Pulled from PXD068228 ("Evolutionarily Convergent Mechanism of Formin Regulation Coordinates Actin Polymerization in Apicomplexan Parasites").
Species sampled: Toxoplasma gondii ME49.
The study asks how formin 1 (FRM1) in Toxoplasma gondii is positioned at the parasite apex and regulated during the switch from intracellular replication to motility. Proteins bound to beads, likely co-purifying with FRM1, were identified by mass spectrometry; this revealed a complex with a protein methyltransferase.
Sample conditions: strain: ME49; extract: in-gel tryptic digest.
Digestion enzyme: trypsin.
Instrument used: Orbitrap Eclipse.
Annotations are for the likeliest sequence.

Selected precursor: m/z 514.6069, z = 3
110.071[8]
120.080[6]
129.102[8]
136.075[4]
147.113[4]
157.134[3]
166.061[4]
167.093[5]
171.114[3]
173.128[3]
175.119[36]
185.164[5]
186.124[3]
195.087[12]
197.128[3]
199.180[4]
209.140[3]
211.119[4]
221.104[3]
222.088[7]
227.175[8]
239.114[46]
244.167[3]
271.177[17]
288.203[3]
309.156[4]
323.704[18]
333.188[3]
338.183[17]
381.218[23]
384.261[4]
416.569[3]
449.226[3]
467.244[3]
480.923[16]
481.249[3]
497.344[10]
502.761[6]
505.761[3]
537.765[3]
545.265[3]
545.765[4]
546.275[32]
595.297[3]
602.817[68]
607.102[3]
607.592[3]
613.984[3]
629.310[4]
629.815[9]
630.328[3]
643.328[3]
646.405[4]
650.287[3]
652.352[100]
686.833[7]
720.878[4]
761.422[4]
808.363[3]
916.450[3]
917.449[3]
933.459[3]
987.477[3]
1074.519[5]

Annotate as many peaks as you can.
175.119 y1 +R | 646.405 y5 | 323.704 y5^2 | 761.422 y6 +D | 381.218 y6^2 | 467.244 y8^2 +GD | 502.761 y9^2 +A | 546.275 y10^2 +S | 602.817 y11^2 +L | 652.352 y12^2 +V | 720.878 y13^2 +H | 480.923 y13^3 | 239.114 b2 +TH | 338.183 b3 +V | 916.450 y8-17 | 987.477 y9-17 | 1074.519 y10-17 | 537.765 y10-17^2 | 221.104 b2-18 | 211.119 a2 | 110.071 imm. H | 917.449 y8-17 M+1

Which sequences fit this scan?
#1 THVLSAGDDTTIRR - 99%